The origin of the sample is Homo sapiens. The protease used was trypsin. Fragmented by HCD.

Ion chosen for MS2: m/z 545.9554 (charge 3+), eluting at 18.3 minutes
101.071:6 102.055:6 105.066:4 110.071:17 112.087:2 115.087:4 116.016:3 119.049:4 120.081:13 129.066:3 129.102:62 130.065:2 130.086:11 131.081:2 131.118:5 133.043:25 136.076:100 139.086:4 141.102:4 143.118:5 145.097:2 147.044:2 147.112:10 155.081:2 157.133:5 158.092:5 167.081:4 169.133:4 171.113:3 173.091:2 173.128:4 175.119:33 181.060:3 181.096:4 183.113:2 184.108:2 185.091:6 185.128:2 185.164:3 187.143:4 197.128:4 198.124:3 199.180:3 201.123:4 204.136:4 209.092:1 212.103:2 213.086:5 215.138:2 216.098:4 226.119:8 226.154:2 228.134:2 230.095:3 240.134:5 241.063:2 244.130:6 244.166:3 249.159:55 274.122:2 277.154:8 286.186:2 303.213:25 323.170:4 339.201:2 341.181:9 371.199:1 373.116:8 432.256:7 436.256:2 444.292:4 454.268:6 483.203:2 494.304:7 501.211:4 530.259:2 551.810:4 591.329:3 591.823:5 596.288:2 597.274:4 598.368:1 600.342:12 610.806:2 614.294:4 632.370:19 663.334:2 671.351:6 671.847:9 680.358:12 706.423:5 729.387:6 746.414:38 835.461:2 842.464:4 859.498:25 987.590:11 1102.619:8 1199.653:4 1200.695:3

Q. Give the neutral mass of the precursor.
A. 1634.844 Da, found by subtracting 1.00728 from the m/z and multiplying the difference by 3.

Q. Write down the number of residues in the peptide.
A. Length: 13 residues.

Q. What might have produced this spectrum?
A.
#1 YIC(+57.02)PDKINSIEKR (high, 99%)

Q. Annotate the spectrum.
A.
102.055 immonium E
112.087 immonium R-NH3
133.043 immonium C(cam)
136.076 immonium Y
158.092 y1-NH3
173.128 internal SI-CO
175.119 y1
183.113 internal SI-H2O
185.091 internal PD-CO
201.123 internal SI
213.086 internal PD
228.134 internal IN
244.130 internal DK
249.159 a2
274.122 internal IC(+57.02)
277.154 b2
286.186 y2-NH3
303.213 y2
341.181 internal PDK
373.116 internal C(+57.02)PD
432.256 y3
454.268 internal PDKI
494.304 y8++
501.211 internal C(+57.02)PDK
551.810 y9++
591.329 y10-H2O++
591.823 y10-NH3++
600.342 y10++
632.370 y5
671.351 y11-H2O++
671.847 y11-NH3++
680.358 y11++
729.387 y6-NH3
746.414 y6
842.464 y7-NH3
859.498 y7
987.590 y8
1102.619 y9

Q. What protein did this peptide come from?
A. E3 ubiquitin-protein ligase DTX3L (DTX3L, Q8TDB6), residues 248 to 260.

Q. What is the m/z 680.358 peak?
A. The ion y11++ accounts for m/z 680.358: the last 11 residues (CPDKINSIEKR), charge 2+.

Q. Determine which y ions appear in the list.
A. y1, y2, y3, y5, y6, y7, y8, y9, y10 and y11.